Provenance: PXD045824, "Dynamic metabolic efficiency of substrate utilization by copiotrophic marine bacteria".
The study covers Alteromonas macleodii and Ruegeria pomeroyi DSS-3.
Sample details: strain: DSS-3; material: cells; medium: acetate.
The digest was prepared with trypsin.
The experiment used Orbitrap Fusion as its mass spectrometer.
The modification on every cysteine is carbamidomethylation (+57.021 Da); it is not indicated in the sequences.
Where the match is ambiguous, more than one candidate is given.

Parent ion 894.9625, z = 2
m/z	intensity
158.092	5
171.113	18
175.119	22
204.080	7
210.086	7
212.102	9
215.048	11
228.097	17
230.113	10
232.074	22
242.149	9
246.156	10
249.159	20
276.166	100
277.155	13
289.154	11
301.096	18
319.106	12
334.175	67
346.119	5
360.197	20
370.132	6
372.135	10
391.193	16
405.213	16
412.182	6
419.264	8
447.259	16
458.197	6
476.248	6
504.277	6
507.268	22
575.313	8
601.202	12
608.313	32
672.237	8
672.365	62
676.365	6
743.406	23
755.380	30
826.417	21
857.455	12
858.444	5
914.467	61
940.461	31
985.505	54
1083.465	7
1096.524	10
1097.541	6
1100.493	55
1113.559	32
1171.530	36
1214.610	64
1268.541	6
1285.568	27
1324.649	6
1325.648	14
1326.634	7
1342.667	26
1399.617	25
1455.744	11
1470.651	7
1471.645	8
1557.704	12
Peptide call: AVYLQTQAGNAPALDTR
ID confidence: very strong
Chemical formula: C77H125N23O26 | Precursor mass error: -3.4 ppm | Cleavages seen: 14 of 16 | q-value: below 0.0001 | Protein match: L-aspartate oxidase (SPO3244, Q5LNG1) | Protein positions: 286-302 | Observed mass: 1787.910 Da
Matched peaks: 276.166 y2, 334.175 b3, 1214.610 b12, 672.365 y6, 914.467 y9, 985.505 y10, 1113.559 y11, 1342.667 y13, 743.406 y7, 175.119 y1, 249.159 internal YL-CO, 171.113 b2, 447.259 b4, 405.213 internal YLQ, 391.193 y3, 1325.648 y13-NH3, 277.155 internal YL, 1455.744 y14, 230.113 internal QT, 242.149 internal LQ, 212.102 internal QT-H2O, 575.313 b5, 419.264 a4, 504.277 y4, 676.365 b6, 1324.649 y13-H2O, 158.092 y1-NH3
Probably co-isolated: ACSANNACNAFTFNAR/2 at m/z 894.88, with 232.074 b2, 246.156 y2, 319.106 b3, 360.197 y3, 507.268 y4, 608.313 y5, 755.380 y6, 826.417 y7, 940.461 y8, 1100.493 y9, 1171.530 y10, 1285.568 y11, 1399.617 y12, 1470.651 y13